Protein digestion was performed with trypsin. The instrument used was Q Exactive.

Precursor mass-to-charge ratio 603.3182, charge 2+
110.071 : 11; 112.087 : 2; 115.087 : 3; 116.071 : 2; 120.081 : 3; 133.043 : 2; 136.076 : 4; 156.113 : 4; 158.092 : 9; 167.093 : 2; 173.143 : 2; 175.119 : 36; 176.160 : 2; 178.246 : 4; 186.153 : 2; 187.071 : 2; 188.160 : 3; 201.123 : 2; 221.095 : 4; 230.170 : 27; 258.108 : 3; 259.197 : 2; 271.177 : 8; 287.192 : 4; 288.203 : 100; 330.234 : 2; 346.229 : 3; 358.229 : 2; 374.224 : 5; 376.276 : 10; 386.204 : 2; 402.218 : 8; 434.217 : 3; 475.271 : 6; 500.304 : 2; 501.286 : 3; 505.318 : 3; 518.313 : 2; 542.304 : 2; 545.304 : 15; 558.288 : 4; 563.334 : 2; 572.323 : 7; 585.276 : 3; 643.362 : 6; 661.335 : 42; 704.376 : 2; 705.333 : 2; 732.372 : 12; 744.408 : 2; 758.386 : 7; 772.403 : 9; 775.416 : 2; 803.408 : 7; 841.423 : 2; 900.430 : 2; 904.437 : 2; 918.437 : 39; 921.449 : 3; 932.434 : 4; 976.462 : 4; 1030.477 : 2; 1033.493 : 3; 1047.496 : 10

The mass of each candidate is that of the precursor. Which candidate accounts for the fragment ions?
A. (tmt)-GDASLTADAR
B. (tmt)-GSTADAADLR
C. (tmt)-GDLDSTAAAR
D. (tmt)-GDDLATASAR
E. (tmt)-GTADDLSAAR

Best fit: B

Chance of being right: 99%
Assigned peaks: 112.087 = imm. R-NH3; 158.092 = y1-NH3; 175.119 = y1; 187.071 = AD internal; 230.170 = intact tag; 258.108 = ADA internal; 259.197 = a1; 271.177 = y2-NH3; 287.192 = b1; 288.203 = y2; 346.229 = a2; 374.224 = b2; 386.204 = y3-NH3; 475.271 = b3; 545.304 = y5; 661.335 = b5; 704.376 = a6; 732.372 = b6; 775.416 = a7; 803.408 = b7; 900.430 = b8-H2O; 918.437 = b8